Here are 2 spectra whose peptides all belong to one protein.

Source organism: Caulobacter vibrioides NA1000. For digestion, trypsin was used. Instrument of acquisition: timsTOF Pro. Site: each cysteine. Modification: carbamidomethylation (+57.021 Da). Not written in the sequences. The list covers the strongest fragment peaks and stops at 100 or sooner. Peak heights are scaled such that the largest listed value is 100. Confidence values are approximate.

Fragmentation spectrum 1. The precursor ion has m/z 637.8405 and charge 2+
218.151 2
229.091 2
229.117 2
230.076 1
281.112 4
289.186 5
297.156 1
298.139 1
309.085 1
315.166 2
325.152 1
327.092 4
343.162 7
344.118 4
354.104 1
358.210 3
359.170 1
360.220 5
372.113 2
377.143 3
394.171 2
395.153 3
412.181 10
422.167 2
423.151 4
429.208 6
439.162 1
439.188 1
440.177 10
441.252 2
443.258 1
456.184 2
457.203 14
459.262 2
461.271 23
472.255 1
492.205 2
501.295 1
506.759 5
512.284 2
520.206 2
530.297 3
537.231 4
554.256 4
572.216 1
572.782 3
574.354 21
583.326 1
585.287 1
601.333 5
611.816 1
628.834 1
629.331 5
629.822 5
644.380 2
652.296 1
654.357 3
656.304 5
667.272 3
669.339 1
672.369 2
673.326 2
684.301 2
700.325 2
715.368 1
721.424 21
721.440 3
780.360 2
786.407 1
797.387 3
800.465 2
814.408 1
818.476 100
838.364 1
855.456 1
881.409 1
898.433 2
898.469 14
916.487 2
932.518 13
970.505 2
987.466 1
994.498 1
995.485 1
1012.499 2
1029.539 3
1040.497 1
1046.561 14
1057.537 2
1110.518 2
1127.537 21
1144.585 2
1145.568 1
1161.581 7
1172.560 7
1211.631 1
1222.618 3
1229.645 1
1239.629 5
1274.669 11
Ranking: {"LDNNPFLTAAAK": "high"}
Fragment annotation: 218.151 is y2; 289.186 is y3; 360.220 is y4; 461.271 is y5; 574.354 is y6; 721.424 is y7; 818.476 is y8; 932.518 is y9; 1046.561 is y10; 1161.581 is y11; 229.117 is b2; 343.162 is b3; 457.203 is b4; 554.256 is b5; 814.408 is b7; 1057.537 is b10; 443.258 is y5-H2O; 800.465 is y8-H2O; 1029.539 is y10-NH3; 572.782 is y11-NH3²⁺; 325.152 is b3-H2O; 439.188 is b4-H2O; 440.177 is b4-NH3; 537.231 is b5-NH3; 684.301 is b6-NH3; 797.387 is b7-NH3; 898.433 is b8-NH3; 1040.497 is b10-NH3; 315.166 is a3; 429.208 is a4; 786.407 is a7; 628.834 is prec-H2O²⁺; 629.331 is prec-NH3²⁺; 1274.669 is prec; 229.091 is internal NN; 230.076 is internal DN; 344.118 is internal DNN; 358.210 is internal PFL; 359.170 is internal NPF; 459.262 is internal PFLT; 472.255 is internal NPFL; 530.297 is internal PFLTA; 601.333 is internal PFLTAA

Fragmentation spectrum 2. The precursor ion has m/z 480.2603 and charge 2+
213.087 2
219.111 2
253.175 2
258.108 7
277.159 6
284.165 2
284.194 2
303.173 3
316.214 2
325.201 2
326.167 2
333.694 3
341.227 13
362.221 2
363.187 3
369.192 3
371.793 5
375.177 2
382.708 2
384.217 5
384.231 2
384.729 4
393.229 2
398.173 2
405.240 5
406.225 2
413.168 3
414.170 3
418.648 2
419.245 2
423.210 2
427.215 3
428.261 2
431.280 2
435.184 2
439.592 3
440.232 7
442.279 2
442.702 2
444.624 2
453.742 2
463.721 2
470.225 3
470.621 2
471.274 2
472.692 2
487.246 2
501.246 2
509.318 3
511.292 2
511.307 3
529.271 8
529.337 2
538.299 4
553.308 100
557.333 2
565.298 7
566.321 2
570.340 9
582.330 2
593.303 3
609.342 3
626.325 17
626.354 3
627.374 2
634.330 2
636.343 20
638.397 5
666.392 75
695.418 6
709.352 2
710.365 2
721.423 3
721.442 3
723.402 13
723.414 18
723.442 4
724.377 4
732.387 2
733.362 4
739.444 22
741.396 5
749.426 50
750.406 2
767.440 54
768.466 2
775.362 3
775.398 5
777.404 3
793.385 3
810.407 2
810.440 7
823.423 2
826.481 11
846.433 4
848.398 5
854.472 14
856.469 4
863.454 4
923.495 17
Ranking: {"IARPDLTSS": "high"}
Fragment annotation: 775.398 is y7; 846.433 is y8; 341.227 is b3; 553.308 is b5; 277.159 is b5²⁺; 666.392 is b6; 333.694 is b6²⁺; 767.440 is b7; 384.231 is b7²⁺; 854.472 is b8; 749.426 is b7-H2O; 750.406 is b7-NH3; 638.397 is a6; 739.444 is a7; 826.481 is a8; 213.087 is internal PD; 427.215 is internal PDLT

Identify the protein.
TonB-dependent receptor (CCNA_02910, A0A0H3CBS1).

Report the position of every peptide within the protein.
IARPDLTSS (48-56), LDNNPFLTAAAK (358-369).

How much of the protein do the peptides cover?
21 of the 979 residues, or 2%.